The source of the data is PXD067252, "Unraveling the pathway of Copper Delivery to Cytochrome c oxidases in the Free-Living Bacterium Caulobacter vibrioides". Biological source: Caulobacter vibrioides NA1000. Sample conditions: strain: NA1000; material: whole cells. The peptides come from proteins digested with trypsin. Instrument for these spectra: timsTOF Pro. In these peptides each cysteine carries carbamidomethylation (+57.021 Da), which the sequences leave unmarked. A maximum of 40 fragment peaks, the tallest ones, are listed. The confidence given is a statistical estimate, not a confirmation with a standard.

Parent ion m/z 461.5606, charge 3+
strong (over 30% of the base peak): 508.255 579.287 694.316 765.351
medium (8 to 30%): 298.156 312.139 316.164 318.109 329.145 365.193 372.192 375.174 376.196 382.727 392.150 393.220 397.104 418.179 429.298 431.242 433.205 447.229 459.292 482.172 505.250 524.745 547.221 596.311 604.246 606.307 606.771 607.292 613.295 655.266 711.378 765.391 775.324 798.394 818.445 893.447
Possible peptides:
* GLFGDKADADAFR, 99%
Modifications: none
Formula: C61H91N17O20
Error: -1.9 ppm
Matched intensity: 50%
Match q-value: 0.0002
Protein match: Vitamin B12-dependent ribonucleotide reductase (CCNA_01966, A0A0H3C970)
Precursor neutral mass: 1381.660 Da
Stretches of unproven order: G1-D5, A11-R13
Peak annotations: 376.196 -> y3-NH3, 393.220 -> y3, 433.205 -> int(LFGD), 447.229 -> y8²⁺, 508.255 -> y4, 524.745 -> y10-NH3²⁺, 579.287 -> y5, 694.316 -> y6, 765.351 -> y7, 893.447 -> y8